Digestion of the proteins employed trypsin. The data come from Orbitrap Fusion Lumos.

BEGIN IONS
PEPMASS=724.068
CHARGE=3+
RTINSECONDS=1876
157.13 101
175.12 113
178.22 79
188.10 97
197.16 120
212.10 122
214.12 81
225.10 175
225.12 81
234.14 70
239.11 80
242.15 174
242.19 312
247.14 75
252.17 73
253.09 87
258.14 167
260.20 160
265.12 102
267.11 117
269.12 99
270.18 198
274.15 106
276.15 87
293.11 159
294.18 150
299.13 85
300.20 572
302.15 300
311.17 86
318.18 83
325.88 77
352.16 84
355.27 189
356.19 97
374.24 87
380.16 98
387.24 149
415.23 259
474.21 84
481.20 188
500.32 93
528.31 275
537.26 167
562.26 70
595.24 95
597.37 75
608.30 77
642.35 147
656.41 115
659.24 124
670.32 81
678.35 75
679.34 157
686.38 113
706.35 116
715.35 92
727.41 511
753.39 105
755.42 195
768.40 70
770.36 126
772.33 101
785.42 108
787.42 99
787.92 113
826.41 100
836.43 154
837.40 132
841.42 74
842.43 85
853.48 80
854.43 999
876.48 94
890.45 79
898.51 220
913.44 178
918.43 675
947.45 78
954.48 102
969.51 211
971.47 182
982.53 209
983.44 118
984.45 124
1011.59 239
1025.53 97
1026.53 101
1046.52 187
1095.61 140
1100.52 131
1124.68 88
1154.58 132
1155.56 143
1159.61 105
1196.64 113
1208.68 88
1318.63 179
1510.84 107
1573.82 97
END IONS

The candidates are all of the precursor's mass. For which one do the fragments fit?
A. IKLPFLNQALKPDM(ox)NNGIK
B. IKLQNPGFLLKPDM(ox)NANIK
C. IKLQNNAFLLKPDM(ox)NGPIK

Best fit: B
Ion types: b and y; matched: 4 for A, 14 for B and 7 for C.

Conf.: confident
Explained peaks: 242.19 b2 | 260.20 y2 | 355.27 b3 | 374.24 y3 | 597.37 b5 | 642.35 y6-CH4SO | 686.38 y18 3+ | 706.35 y6 | 755.42 y14-CH4SO 2+ | 787.42 y14 2+ | 787.92 y14 2+ M+1 | 854.43 y8-CH4SO | 898.51 b8 | 918.43 y8 | 982.53 y9-CH4SO | 1011.59 b9 | 1046.52 y9 | 1095.61 y10-CH4SO | 1124.68 b10 | 1159.61 y10 | 1573.82 y14